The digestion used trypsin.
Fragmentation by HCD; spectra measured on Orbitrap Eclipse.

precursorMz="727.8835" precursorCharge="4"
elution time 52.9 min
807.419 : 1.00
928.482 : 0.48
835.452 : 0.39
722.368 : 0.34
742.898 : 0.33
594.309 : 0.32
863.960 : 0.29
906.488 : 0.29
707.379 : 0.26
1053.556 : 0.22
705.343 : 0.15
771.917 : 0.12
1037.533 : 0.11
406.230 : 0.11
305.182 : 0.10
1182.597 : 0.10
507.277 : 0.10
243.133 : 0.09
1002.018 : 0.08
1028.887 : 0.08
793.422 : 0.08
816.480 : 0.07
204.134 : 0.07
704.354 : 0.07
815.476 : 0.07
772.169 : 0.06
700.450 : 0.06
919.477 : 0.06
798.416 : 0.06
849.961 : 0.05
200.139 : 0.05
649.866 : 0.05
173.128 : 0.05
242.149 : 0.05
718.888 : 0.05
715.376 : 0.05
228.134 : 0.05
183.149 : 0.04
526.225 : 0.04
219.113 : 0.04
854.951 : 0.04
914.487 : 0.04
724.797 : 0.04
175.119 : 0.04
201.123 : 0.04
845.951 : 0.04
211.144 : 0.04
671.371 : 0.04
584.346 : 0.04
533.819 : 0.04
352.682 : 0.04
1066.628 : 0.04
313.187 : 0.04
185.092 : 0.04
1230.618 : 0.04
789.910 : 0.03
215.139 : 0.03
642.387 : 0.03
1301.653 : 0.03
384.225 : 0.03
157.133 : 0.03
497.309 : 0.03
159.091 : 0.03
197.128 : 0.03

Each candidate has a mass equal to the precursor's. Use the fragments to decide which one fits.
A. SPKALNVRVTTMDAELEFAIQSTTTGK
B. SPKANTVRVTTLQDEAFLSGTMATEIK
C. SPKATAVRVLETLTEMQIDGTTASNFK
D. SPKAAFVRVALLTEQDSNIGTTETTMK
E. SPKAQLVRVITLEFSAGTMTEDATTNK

Answer: A
Ion matches (b and y): 25 for A, 4 for B, 3 for C, 4 for D and 3 for E.

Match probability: 0.99
Peak identities: [(173.128, "int(VT-CO)"), (185.092, "b2"), (200.139, "int(KA)"), (201.123, "int(VT)"), (204.134, "y2"), (215.139, "int(EL-CO)"), (219.113, "int(FA)"), (228.134, "int(LN)"), (242.149, "int(IQ)"), (243.133, "int(EL)"), (305.182, "y3"), (313.187, "b3"), (352.682, "y7-H2O^2+"), (384.225, "b4"), (406.230, "y4"), (497.309, "b5"), (507.277, "y5"), (533.819, "b10^2+"), (584.346, "b11^2+"), (594.309, "y6"), (649.866, "b12^2+"), (704.354, "y7-H2O"), (705.343, "y7-NH3"), (707.379, "b13^2+"), (722.368, "y7"), (742.898, "b14^2+"), (798.416, "b15-H2O^2+"), (807.419, "b15^2+"), (835.452, "y8"), (854.951, "b16-H2O^2+"), (863.960, "b16^2+"), (906.488, "y9"), (919.477, "b17-H2O^2+"), (928.482, "b17^2+"), (1002.018, "b18^2+"), (1037.533, "b19^2+"), (1053.556, "y10"), (1066.628, "b10"), (1182.597, "y11")]